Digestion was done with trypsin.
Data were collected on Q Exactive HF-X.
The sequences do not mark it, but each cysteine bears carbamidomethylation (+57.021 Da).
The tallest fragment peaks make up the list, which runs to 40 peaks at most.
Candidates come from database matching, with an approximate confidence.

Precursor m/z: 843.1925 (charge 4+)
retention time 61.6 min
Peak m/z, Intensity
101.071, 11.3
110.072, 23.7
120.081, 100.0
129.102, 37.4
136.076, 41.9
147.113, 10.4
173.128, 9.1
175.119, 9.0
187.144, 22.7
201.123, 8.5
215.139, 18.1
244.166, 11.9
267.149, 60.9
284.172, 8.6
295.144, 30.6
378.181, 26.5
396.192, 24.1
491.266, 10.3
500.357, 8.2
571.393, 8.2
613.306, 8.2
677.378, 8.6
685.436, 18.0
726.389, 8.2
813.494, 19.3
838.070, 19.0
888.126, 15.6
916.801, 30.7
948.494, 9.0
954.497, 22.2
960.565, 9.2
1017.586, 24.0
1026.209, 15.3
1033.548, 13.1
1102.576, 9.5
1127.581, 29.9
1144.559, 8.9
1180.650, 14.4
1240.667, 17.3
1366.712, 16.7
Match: FFTLLSGSLNSHGLELNADILGTDKINSGAHK (90%)
Modified residues: none | Error: +1.3 ppm | Bonds covered: 13 of 31 | Neutral mass: 3368.741 Da | Residues the ladder does not order: S6-H12, G13-L14, E15-D19, G22-K25, N27-A30
Assignments:
- y1, 147.113
- y2, 284.172
- y6, 613.306
- y7, 726.389
- y11, 1127.581
- y12, 1240.667
- y13^2+, 677.378
- y18^2+, 948.494
- y20^2+, 1033.548
- y27^3+, 916.801
- y28^3+, 954.497
- b2, 295.144
- b3, 396.192
- y1-H2O, 129.102
- b3-H2O, 378.181
- b4-H2O, 491.266
- a2, 267.149
- internal-LS-CO, 173.128
- internal-TL-CO, 187.144
- internal-LS, 201.123
- internal-TL, 215.139
- imm. H, 110.072
- imm. F, 120.081